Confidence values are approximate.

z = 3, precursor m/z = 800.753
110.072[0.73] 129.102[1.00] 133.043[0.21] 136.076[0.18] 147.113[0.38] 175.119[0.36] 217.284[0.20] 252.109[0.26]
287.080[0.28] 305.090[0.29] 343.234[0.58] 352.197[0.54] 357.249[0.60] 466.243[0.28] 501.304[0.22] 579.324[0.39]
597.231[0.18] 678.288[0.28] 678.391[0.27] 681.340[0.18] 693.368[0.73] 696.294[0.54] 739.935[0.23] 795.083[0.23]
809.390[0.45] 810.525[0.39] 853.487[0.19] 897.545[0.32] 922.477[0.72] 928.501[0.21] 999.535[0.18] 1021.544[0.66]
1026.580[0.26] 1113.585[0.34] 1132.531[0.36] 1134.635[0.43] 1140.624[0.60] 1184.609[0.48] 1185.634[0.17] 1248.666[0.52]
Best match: DQDHTVPEPLKNESPVISAPVK
Probability: 90%
Modified residues: none; Calculated mass: 2399.2333 Da; Share of listed intensity explained: 38%; Cleavages seen: 10 of 21; Observed mass: 2399.237 Da; Residues whose order the peaks leave open: D1-T5, P7-E8, P9-L10, S14-I17, S18-A19, P20-V21
Ion assignments: y1+ (147.113), y3+ (343.234), y5+ (501.304), y9+ (897.545), y10+ (1026.580), y11+ (1140.624), y14++ (739.935), b5+ (597.231), b6+ (696.294), b10+ (1132.531), y1-H2O+ (129.102), b6-H2O+ (678.288), parent-NH3+++ (795.083), H immonium (110.072)

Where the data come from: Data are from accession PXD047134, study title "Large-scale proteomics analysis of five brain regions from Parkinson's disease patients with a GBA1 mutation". The origin of the sample is Homo sapiens. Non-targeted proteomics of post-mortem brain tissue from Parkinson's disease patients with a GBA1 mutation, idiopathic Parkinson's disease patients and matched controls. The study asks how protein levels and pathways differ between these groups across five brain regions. Conditions of this sample: material: brain tissue; clinical group: control. Peptides were generated by digestion with trypsin. The peptide ions were fragmented by HCD; the mass spectrometer was Q Exactive HF.